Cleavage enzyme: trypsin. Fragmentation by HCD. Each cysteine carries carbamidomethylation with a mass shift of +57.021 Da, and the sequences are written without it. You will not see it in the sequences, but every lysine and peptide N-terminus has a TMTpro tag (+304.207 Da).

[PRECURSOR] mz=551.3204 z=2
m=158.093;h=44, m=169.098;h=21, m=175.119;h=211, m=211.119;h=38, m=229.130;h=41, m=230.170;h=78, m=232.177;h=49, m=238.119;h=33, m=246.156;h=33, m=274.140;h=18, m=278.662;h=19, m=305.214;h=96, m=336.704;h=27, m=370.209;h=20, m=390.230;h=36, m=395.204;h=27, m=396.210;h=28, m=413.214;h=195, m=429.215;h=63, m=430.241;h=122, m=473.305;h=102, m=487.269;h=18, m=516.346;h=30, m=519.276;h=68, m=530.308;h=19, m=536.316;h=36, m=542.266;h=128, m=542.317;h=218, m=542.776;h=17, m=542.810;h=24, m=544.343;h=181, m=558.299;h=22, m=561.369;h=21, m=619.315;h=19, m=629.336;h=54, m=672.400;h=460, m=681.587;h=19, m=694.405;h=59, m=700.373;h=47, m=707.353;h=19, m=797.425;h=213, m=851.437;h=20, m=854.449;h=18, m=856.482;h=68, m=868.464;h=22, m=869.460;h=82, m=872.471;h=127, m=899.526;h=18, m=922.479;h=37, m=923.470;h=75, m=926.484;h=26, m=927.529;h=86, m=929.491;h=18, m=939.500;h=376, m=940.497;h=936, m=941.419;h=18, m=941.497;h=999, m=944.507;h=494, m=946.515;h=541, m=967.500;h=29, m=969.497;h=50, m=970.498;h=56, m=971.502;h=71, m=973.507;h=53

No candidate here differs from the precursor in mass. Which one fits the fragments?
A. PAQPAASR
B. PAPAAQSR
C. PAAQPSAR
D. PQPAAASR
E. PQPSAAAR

C.

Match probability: 99%
Ion assignments: 175.119 is y1; 246.156 is y2; 430.241 is y4; 558.299 is y5; 629.336 is y6; 700.373 is y7; 473.305 is b2; 544.343 is b3; 672.400 is b4; 856.482 is b6; 927.529 is b7; 158.093 is y1-NH3; 229.130 is y2-NH3; 413.214 is y4-NH3; 516.346 is a3; 899.526 is a7; 542.317 is precursor-H2O(2+); 542.810 is precursor-NH3(2+); 305.214 is intact tag